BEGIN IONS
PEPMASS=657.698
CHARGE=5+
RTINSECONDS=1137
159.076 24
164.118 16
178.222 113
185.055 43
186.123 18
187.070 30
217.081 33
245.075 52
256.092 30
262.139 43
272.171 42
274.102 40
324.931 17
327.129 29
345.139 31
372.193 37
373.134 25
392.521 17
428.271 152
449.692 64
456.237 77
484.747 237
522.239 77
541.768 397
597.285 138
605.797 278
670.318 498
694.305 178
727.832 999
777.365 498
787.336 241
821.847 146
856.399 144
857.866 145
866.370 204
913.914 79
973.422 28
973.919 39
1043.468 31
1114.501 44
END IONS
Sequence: KNNDDDKNVASDAADSAVDEQNGPAAEDRPR
Confidence in the match: confident
Formula: C129H206N44O57; Theoretical neutral mass: 3283.4573 Da; Intensity explained: 93%; Backbone bonds with an ion: 15 of 30; Precursor neutral mass: 3283.454 Da; Order taken from the database: K1-V9, S11-A13, S16-A17, P24-A25, A26-D28, P30-R31
Annotation: 159.076 [internal AS], 187.070 [internal DA], 217.081 [internal DE-CO], 245.075 [internal DE], 256.092 [internal ASD-H2O], 272.171 [y2], 274.102 [internal ASD], 345.139 [internal ASDA], 372.193 [y6^2+], 373.134 [internal DEQ], 428.271 [y3], 456.237 [y8^2+], 484.747 [y9^2+], 522.239 [b9^2+], 541.768 [y10^2+], 597.285 [y11-NH3^2+], 605.797 [y11^2+], 670.318 [y12^2+], 694.305 [b13^2+], 727.832 [y13^2+], 777.365 [y14^2+], 787.336 [b15^2+], 821.847 [b16-H2O^2+], 856.399 [y16^2+], 857.866 [b17-NH3^2+], 866.370 [b17^2+], 913.914 [y17^2+], 973.422 [b19^2+], 973.919 [b19^2+ isotope], 1043.468 [b9], 1114.501 [b10]

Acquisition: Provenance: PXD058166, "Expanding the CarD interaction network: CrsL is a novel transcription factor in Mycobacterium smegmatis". The sample comes from Mycolicibacterium smegmatis. Recorded for this sample: material: cells; genotype: wild type (untagged); time: stationary phase (24 h); medium: Middlebrook 7H9 with 0.2% glycerol and 0.05% Tween 80; extract: anti-FLAG immunoprecipitation eluate. Protease used: trypsin. Instrument and fragmentation method: Orbitrap Fusion Lumos, HCD.